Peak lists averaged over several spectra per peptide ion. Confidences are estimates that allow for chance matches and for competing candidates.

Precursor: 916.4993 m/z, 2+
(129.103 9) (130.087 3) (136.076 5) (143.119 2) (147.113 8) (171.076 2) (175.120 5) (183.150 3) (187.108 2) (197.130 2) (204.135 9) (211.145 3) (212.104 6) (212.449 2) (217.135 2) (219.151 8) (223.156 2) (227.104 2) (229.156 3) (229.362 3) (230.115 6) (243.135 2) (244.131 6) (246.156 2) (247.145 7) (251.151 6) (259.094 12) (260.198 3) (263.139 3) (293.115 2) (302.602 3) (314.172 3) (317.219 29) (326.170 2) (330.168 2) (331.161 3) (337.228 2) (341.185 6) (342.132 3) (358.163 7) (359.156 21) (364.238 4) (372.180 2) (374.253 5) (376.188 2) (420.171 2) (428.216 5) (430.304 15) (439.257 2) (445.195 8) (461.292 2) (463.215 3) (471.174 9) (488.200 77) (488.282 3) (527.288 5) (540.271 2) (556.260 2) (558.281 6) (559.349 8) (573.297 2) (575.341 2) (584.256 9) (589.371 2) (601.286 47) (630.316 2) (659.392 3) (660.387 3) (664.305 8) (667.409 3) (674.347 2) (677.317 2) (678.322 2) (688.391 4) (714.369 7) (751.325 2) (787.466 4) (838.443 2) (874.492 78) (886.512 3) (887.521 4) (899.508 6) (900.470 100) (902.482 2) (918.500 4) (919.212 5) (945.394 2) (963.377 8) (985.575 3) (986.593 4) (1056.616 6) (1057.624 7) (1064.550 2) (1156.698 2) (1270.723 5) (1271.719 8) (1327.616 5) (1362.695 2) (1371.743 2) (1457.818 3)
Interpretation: FVESVDVAVNLGIDARK
ID confidence: fairly confident
Calculated monoisotopic mass: 1830.9840 Da | Explained intensity: 10% | Bonds covered: 11 of 16 | Source protein: Large ribosomal subunit protein uL1 (rplA, P0A7L0) | Location: 38-54 | Species: Escherichia coli | Residues the ladder does not order: F1-V2, N10-L11, G12-D14, A15-R16
Peak labels:
- 147.113: y1 +K
- 374.253: y3 +AR
- 659.392: y6 +GID
- 886.512: y8 +NL
- 985.575: y9 +V
- 1056.616: y10 +A
- 1270.723: y12 +DV
- 247.145: b2 +FV
- 376.188: b3 +E
- 463.215: b4 +S
- 677.317: b6 +VD
- 129.103: y1-H2O
- 130.087: y1-NH3
- 219.151: a2
- 1057.624: y10 isotope

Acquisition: This one is from Escherichia coli. Precursors were fragmented using HCD.